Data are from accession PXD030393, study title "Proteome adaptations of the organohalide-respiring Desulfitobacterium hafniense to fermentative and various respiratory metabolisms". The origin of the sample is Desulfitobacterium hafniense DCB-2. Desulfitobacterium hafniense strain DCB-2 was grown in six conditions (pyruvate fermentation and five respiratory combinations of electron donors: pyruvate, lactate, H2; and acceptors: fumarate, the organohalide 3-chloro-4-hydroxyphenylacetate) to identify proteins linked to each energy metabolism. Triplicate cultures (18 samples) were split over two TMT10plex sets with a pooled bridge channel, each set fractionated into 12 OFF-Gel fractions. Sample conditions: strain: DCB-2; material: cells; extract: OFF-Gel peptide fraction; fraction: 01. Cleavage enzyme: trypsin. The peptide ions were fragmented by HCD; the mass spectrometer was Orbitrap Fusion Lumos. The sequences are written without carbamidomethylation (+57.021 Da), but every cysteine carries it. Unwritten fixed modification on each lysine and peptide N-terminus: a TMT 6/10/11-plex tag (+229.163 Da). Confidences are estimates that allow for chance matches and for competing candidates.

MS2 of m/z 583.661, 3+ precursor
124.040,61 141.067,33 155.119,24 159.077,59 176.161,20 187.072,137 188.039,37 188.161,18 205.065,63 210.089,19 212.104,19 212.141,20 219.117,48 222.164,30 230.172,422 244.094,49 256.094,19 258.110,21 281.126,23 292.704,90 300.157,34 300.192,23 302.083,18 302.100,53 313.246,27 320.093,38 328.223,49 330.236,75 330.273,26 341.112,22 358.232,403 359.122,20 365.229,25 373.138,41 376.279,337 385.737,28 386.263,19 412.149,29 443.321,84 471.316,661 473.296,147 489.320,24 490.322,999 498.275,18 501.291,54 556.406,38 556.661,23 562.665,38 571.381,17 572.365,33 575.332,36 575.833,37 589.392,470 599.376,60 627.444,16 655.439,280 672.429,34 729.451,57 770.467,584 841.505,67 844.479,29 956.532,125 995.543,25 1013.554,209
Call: QILADADGM[Oxidation]VNK
Assignment confidence: secure
Calculated monoisotopic mass: 1747.9544 Da
Share of listed intensity explained: 85%
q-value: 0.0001
From protein: DNA-directed RNA polymerase subunit beta' (rpoC, Q250N9)
Location: 633-644
Organism: Desulfitobacterium hafniense
Peak identities:
124.040,61 [?] 141.067,33 [?] 155.119,24 [?] 159.077,59 [int(AD-CO)] 176.161,20 [?] 187.072,137 [int(AD)] 188.039,37 [?] 188.161,18 [?] 205.065,63 [int(GM[Oxidation])] 210.089,19 [?] 212.104,19 [?] 212.141,20 [?] 219.117,48 [?] 222.164,30 [?] 230.172,422 [whole tag] 244.094,49 [int(ADG)] 256.094,19 [?] 258.110,21 [int(ADA)] 281.126,23 [?] 292.704,90 [?] 300.157,34 [int(LAD)] 300.192,23 [?] 302.083,18 [?] 302.100,53 [int(DAD)] 313.246,27 [?] 320.093,38 [int(DGM[Oxidation])] 328.223,49 [?] 330.236,75 [a(1)] 330.273,26 [?] 341.112,22 [?] 358.232,403 [b(1)] 359.122,20 [int(DADG)] 365.229,25 [?] 373.138,41 [int(ADAD)] 376.279,337 [y(1)] 385.737,28 [?] 386.263,19 [?] 412.149,29 [?] 443.321,84 [a(2)] 471.316,661 [b(2)] 473.296,147 [y(2)-NH3] 489.320,24 [?] 490.322,999 [y(2)] 498.275,18 [?] 501.291,54 [?] 556.406,38 [a(3)] 556.661,23 [?] 562.665,38 [?] 571.381,17 [y(3)-H2O] 572.365,33 [y(3)-NH3] 575.332,36 [?] 575.833,37 [?] 589.392,470 [y(3)] 599.376,60 [?] 627.444,16 [a(4)] 655.439,280 [b(4)] 672.429,34 [y(4)-CH4SO] 729.451,57 [y(5)-CH4SO] 770.467,584 [b(5)] 841.505,67 [b(6)] 844.479,29 [y(6)-CH4SO] 956.532,125 [b(7)] 995.543,25 [b(8)-H2O] 1013.554,209 [b(8)]